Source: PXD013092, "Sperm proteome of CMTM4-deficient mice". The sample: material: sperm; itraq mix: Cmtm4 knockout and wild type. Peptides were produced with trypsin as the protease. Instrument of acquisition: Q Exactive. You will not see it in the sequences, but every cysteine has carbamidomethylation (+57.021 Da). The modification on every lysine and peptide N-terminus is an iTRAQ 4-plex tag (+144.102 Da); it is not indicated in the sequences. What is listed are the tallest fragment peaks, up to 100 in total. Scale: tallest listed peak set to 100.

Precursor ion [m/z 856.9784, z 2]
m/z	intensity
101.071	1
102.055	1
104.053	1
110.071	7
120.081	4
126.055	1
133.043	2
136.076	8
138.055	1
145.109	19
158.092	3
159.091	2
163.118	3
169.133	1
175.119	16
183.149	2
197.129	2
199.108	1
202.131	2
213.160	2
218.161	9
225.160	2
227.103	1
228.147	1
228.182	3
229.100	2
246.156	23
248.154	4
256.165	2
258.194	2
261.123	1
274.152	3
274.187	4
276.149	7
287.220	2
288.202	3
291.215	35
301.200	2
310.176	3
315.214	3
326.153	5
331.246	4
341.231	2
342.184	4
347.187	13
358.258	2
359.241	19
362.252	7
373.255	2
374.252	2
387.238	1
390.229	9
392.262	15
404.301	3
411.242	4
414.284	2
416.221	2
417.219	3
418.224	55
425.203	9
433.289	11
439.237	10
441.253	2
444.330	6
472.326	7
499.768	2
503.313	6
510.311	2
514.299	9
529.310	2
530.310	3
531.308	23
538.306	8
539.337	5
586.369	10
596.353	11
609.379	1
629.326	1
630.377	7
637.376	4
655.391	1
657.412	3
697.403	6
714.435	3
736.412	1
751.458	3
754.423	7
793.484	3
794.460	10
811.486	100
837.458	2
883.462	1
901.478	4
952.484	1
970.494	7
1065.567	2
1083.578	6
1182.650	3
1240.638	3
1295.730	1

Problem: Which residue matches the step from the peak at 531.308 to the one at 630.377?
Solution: Between the peaks lies a gap of 99.069, matching valine (V), for which the residue mass is 99.068.

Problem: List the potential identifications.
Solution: MAAIVIDTGTGFTK (very strong, 99%)

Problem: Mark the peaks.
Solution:
mz,ion
418.22,b3
291.22,y1
531.31,b4
145.11,whole tag
392.26,y2
347.19,b2
596.35,y4
390.23,a3
970.49,y8
754.42,y6
276.15,b1
630.38,b5
503.31,a4
1083.58,y9
697.40,y5
539.34,y3
248.15,a1
120.08,F immonium
274.19,y1-NH3
1182.65,y10
837.46,y7-H2O
1065.57,y9-H2O
256.17,internal AAI
374.25,y2-H2O
1295.73,y11
952.48,y8-H2O
104.05,M immonium
736.41,y6-H2O

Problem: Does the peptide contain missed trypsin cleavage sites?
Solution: None present.

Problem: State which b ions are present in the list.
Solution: b1, b2, b3, b4 and b5.